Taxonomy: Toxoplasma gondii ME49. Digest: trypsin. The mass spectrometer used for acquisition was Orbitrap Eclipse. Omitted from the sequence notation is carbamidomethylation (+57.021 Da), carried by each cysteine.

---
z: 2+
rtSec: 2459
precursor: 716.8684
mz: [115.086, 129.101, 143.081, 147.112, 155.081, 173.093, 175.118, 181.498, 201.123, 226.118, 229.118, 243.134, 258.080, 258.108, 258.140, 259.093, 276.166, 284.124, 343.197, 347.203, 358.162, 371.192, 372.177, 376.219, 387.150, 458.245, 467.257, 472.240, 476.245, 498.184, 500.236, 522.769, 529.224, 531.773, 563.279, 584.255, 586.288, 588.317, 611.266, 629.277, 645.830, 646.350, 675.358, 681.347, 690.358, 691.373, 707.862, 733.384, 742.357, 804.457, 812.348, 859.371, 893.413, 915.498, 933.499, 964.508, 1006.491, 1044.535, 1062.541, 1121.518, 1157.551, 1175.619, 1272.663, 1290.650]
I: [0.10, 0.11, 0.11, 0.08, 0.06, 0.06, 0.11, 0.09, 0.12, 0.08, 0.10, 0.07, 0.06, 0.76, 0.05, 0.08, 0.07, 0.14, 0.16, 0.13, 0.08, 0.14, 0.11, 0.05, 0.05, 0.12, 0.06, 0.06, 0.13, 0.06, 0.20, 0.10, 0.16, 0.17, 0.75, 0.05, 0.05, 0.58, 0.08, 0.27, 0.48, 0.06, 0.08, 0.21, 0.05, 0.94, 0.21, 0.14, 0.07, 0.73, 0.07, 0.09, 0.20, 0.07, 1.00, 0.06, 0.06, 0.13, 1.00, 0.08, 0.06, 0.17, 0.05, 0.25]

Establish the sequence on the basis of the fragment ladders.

The 2+ precursor at m/z 716.8684 corresponds to a neutral mass of 1431.722 Da.

y ladder (C-terminus first), start = water + proton (19.018):
y1 175.118: +156.100 = R
y2 276.166: +101.048 = T
y3 347.203: +71.037 = A
y4 476.245: +129.042 = E
y5 563.279: +87.034 = S
y6 691.373: +128.094 = K
y7 804.457: +113.084 = L/I
y8 933.499: +129.042 = E
y9 1062.541: +129.042 = E
y10 1175.619: +113.078 = L/I
y11 1290.650: +115.031 = D
MH+ exceeds the last y ion by 142.08, corresponding to maybe A + A

From the N-terminus, the b series, with one proton (1.007) as its origin:
b2 143.081: +142.074 = maybe A + A
b3 258.108: +115.027 = D
b4 371.192: +113.084 = L/I
b5 500.236: +129.044 = E
b6 629.277: +129.041 = E
b7 742.357: +113.080 = L/I

Reading, N- to C-terminus: <142.074>DLEELKSEATR (unresolved stretches are given as masses). Any L could be I.

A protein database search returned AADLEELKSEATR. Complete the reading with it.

The gap of 142.074 is AA, calculated 142.074.
Total: 1431.721 Da calculated, 1431.722 Da from the precursor.

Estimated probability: 99%
Interpreted peaks:
175.118: y1
276.166: y2
347.203: y3
476.245: y4
563.279: y5
691.373: y6
804.457: y7
933.499: y8
467.257: y8^2
1062.541: y9
531.773: y9^2
1175.619: y10
588.317: y10^2
1290.650: y11
645.830: y11^2
681.347: y12^2
143.081: b2
258.108: b3
371.192: b4
500.236: b5
629.277: b6
742.357: b7
1044.535: y9-H2O
522.769: y9-H2O^2
611.266: b6-H2O
115.086: a2
343.197: a4
472.240: a5
707.862: precursor-H2O^2
155.081: int. AT-H2O
173.093: int. AT
201.123: int. DL-CO
229.118: int. DL
243.134: int. LE
259.093: int. EE
358.162: int. DLE
372.177: int. LEE